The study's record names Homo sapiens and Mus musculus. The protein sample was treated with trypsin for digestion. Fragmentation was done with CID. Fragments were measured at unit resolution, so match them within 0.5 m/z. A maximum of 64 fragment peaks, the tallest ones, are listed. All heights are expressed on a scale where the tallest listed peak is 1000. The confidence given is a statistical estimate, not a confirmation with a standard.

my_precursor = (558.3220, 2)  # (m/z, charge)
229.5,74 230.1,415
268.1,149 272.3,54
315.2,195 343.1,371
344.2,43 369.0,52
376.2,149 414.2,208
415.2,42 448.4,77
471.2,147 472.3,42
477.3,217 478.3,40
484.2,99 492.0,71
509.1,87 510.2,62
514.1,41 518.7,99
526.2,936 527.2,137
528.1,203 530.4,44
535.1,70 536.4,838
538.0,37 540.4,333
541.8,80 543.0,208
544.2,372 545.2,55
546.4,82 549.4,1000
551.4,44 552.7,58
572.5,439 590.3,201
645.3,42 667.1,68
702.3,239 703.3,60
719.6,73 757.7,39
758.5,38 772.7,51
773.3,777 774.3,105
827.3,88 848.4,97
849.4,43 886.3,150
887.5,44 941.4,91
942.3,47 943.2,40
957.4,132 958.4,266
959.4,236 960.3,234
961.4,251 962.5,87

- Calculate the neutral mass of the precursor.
  Subtract 1.00728 from the m/z and multiply the result by 2: 1114.629 Da.

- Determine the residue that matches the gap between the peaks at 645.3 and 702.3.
  Peak-to-peak difference 57.0; matches glycine (G), residue mass 57.0.

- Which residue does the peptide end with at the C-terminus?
  The residue is arginine (R).

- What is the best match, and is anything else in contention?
  (tmt)-IAGTPGTGGR (confidence 99%)

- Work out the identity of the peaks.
  m/z 544.2: y6
m/z 645.3: y7
m/z 702.3: y8
m/z 773.3: y9
m/z 343.1: b1
m/z 414.2: b2
m/z 471.2: b3
m/z 572.5: b4
m/z 827.3: b7
m/z 941.4: b9
m/z 315.2: a1
m/z 549.4: precursor-H2O^2+
m/z 415.2: b2 isotope
m/z 472.3: b3 isotope
m/z 545.2: y6 isotope
m/z 703.3: y8 isotope
m/z 774.3: y9 isotope
m/z 942.3: b9 isotope

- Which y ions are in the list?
  y6, y7, y8 and y9.

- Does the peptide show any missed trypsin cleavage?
  No site was missed.

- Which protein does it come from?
  Transcription initiation factor TFIID subunit 12 (Taf12, Q8VE65, Mus musculus), residues 40 to 49.